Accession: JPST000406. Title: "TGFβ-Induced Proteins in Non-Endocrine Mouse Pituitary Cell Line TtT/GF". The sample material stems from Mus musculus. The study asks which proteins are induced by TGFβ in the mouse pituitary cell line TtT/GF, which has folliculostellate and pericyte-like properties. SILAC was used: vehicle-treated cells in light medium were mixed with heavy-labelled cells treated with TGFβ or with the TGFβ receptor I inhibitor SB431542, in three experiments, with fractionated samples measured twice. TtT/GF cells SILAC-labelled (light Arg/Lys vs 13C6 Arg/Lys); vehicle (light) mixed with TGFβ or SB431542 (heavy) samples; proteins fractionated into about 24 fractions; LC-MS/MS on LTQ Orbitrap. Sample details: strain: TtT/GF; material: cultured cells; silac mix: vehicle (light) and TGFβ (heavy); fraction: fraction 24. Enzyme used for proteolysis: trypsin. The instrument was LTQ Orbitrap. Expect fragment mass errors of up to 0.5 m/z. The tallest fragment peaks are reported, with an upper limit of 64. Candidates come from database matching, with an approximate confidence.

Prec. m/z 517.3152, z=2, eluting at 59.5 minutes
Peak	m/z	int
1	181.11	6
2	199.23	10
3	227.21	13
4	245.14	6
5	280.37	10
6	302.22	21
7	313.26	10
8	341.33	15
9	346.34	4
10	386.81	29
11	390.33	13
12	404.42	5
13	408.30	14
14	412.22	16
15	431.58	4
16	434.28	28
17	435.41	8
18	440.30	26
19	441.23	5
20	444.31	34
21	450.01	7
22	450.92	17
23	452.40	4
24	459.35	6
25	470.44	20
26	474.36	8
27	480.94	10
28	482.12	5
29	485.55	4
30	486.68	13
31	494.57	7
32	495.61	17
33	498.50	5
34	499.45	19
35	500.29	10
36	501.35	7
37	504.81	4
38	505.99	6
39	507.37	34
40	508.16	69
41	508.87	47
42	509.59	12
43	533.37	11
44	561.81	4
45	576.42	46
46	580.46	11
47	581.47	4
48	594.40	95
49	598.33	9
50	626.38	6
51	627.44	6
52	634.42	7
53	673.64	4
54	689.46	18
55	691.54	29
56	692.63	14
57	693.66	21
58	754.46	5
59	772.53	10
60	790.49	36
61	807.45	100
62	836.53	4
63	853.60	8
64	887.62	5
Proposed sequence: LLNVWQVR[+6.0201]
Confidence: very high, 99%
Calculated mass: 1032.6176 Da
Explained intensity: 42%
Bonds covered: 6 of 7
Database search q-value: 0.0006
Source protein: WD repeat-containing protein 43 (Wdr43, Q6ZQL4)
Position in protein: 244-251
Organism: Mus musculus
Residues whose order the peaks leave open: none
Fragment matches: y1 = 181.11 | a2 = 199.23 | b2 = 227.21 | y2 = 280.37 | a3 = 313.26 | b3 = 341.33 | y3-H2O = 390.33 | y6++ = 404.42 | y3 = 408.30 | b4 = 440.30 | b4 13C = 441.23 | p-H2O++ = 508.16 | y4 = 594.40 | b5 = 626.38 | b6 = 754.46 | y6-NH3 = 790.49 | y6 = 807.45 | b7-NH3 = 836.53 | b7 = 853.60